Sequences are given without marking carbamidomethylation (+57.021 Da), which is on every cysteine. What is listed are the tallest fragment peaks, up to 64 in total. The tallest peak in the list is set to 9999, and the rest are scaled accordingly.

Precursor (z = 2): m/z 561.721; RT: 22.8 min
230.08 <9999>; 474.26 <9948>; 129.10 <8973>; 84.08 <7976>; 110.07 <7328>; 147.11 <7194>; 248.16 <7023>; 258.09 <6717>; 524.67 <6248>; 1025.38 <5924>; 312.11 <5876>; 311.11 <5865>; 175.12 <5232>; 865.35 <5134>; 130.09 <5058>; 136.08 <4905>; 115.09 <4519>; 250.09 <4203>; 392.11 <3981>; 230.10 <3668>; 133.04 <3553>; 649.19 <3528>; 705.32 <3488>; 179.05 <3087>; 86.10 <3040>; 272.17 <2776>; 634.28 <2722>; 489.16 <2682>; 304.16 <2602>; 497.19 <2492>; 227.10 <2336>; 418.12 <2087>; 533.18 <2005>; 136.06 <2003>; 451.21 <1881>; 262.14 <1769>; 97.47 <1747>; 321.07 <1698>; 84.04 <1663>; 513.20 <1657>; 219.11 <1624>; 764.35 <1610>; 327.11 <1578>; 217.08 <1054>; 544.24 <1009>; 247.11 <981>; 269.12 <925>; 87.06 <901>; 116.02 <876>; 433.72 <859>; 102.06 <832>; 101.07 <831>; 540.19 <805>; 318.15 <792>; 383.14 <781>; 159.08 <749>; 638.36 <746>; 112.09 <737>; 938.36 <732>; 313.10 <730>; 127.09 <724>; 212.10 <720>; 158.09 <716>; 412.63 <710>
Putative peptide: PCCACPETK [99%]
Formula: C43H71N13O16S3
Monoisotopic mass: 1121.4304 Da
Share of listed intensity explained: 48%
Cleavages seen: 7 of 8
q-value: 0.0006
Protein's organism: Mus musculus
Precursor neutral mass: 1121.427 Da
Peak identities:
| m/z | ion |
|---|---|
| 84.04 | E-H2O immonium |
| 84.08 | K-NH3 immonium |
| 102.06 | E immonium |
| 129.10 | y1-H2O |
| 130.09 | y1-NH3 |
| 133.04 | C(cam) immonium |
| 147.11 | y1 |
| 230.10 | a2 |
| 248.16 | y2 |
| 258.09 | b2 |
| 392.11 | int(CCA) |
| 418.12 | b3 |
| 474.26 | y4 |
| 489.16 | b4 |
| 513.20 | y8++ |
| 634.28 | y5 |
| 649.19 | b5 |
| 705.32 | y6 |
| 865.35 | y7 |
| 1025.38 | y8 |

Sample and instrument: The sample under study is from Mus musculus. Recorded for this sample: genotype: wild type. The digestion used trypsin. Which instrument and fragmentation? Q Exactive Plus and HCD.